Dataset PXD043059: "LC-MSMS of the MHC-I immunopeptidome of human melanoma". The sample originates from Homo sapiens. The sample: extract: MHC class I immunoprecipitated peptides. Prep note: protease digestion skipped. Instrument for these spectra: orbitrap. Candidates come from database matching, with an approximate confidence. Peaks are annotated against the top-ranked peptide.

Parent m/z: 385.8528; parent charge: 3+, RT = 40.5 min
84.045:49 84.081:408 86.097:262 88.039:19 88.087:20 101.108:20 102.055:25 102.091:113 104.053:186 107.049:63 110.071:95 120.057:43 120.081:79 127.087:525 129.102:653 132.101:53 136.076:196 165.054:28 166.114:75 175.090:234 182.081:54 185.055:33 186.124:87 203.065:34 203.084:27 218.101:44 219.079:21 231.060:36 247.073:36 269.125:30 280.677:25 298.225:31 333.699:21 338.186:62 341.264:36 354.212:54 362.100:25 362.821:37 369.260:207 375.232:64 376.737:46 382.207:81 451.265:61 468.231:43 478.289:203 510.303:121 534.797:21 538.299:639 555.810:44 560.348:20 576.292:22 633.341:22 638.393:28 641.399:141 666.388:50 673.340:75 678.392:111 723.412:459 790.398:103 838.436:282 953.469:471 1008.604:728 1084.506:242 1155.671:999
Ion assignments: y4 538.299; y8 953.469; y6 723.412; imm(K-NH3) 84.081; y7 838.436; imm(L/I) 86.097; y9 1084.506; a2 175.090; imm(Y) 136.076; imm(M) 104.053; y2 338.186; y3 451.265; y1 182.081; y5 666.388; y8-H2O²⁺ 468.231; b2 203.084; internal MDD 362.100; y5²⁺ 333.699; imm(K) 101.108; imm(D) 88.039
Best hit: AMDDGKSIRY [confident]
Mods: none
Elemental formula: C48H78N14O17S
Theoretical neutral mass: 1154.5390 Da
Share of listed intensity explained: 41%
Cleavages seen: 9 of 9
Protein match: Unconventional myosin-IXa (MYO9A, B2RTY4)
Protein's organism: Homo sapiens
Observed mass: 1154.537 Da
Order not fixed by the main ion series: none